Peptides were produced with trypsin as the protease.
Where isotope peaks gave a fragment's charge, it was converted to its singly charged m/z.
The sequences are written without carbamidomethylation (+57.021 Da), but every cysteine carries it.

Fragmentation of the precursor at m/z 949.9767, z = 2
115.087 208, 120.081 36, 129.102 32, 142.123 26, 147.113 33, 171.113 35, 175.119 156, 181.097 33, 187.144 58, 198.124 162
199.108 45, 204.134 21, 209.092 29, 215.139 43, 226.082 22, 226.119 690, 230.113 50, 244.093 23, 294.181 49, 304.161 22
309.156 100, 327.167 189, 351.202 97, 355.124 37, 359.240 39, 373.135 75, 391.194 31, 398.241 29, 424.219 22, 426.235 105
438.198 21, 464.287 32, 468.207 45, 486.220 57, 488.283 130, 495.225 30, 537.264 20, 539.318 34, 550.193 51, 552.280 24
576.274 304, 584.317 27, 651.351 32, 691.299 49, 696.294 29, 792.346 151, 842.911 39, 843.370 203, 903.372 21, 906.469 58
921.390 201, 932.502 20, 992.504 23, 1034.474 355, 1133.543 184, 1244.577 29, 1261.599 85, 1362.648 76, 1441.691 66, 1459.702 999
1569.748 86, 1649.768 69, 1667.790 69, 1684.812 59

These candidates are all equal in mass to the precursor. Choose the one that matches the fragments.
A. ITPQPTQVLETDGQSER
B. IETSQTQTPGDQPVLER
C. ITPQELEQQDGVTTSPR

Chosen: A (ITPQPTQVLETDGQSER).

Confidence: near certain
Ions assigned: 171.113 = internal TP-CO, 175.119 = y_1, 181.097 = internal TP-H2O, 187.144 = a_2, 198.124 = internal PQ-CO, 199.108 = internal TP, 215.139 = b_2, 226.119 = internal PQ, 230.113 = internal TQ, 294.181 = b_3-H2O, 304.161 = y_2, 309.156 = internal TPQ-H2O, 327.167 = internal TPQ, 391.194 = y_3, 424.219 = internal TPQP, 426.235 = internal PTQV, 539.318 = internal PTQVL, 552.280 = internal PQPTQ, 576.274 = y_5, 691.299 = y_6, 792.346 = y_7, 842.911 = y_15(2+), 903.372 = y_8-H2O, 921.390 = y_8, 1034.474 = y_9, 1133.543 = y_10, 1244.577 = y_11-NH3, 1261.599 = y_11, 1362.648 = y_12, 1441.691 = y_13-H2O, 1459.702 = y_13, 1569.748 = y_14-H2O, 1667.790 = y_15-NH3, 1684.812 = y_15